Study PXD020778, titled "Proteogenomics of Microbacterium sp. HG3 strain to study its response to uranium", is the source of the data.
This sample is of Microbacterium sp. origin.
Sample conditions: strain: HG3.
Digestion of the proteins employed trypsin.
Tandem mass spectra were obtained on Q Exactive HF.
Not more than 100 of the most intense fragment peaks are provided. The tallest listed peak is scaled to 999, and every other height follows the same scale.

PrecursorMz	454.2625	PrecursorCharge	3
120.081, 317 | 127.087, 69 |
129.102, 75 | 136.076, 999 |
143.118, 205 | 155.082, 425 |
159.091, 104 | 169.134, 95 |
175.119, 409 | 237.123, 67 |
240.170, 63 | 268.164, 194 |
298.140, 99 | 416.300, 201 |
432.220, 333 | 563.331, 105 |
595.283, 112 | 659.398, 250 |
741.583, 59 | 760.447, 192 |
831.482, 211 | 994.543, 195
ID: LPGVYATGWIKR, 70%; alternatively VPGIYATGWIKR, 20%; alternatively IPGVYATGWIKR, 10%
Ion assignments (best match): 127.087 = int. PG-CO, 136.076 = Imm-Y, 155.082 = int. PG, 159.091 = Imm-W, 175.119 = y1, 240.170 = a3, 268.164 = b3, 416.300 = y3, 659.398 = y5, 760.447 = y6, 831.482 = y7, 994.543 = y8